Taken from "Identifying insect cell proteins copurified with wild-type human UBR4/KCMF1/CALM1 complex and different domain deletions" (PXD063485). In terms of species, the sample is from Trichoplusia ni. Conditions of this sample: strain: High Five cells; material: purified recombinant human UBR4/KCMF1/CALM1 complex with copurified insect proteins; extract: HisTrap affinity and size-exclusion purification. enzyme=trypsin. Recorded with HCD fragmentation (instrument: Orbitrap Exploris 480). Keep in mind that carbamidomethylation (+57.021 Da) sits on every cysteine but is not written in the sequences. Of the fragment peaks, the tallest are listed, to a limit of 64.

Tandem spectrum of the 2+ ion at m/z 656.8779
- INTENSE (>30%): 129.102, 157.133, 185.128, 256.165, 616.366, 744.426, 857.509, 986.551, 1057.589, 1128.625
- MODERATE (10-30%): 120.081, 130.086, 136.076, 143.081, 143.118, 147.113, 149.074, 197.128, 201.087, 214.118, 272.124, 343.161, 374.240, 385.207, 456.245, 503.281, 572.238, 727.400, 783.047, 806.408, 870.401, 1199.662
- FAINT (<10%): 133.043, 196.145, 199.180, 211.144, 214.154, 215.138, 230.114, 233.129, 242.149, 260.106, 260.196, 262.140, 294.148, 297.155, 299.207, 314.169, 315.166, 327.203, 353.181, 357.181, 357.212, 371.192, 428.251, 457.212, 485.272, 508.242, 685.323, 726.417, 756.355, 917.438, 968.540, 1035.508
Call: LAAAEIQLENLK, 99%
Theoretical neutral mass: 1311.7398 Da | Bond coverage: 11 of 11 | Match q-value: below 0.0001 | Protein: Nucleoprotein TPR (LOC113495827, A0A7E5VQQ7) | Position in protein: 790-801 | Organism: Trichoplusia ni | Observed mass: 1311.741 Da | Order not shown by the fragments: none
Fragment matches: y1-18 (129.102), y1-17 (130.086), int. AA (143.081), y1 (147.113), a2 (157.133), b2 (185.128), int. AE (201.087), int. AAA (214.118), int. IQ-28 (214.154), int. IQ (242.149), b3 (256.165), y2 (260.196), int. AAE (272.124), a4 (299.207), int. AEI (314.169), b4 (327.203), int. AAAE (343.161), int. EIQ-18 (353.181), y3-17 (357.212), int. EIQ (371.192), y3 (374.240), int. AAEI (385.207), a5 (428.251), b5 (456.245), y4-18 (485.272), y4 (503.281), y5 (616.366), y6-18 (726.417), y6-17 (727.400), y6 (744.426), y7 (857.509), y8-18 (968.540), y8 (986.551), y9 (1057.589), y10 (1128.625), y11 (1199.662)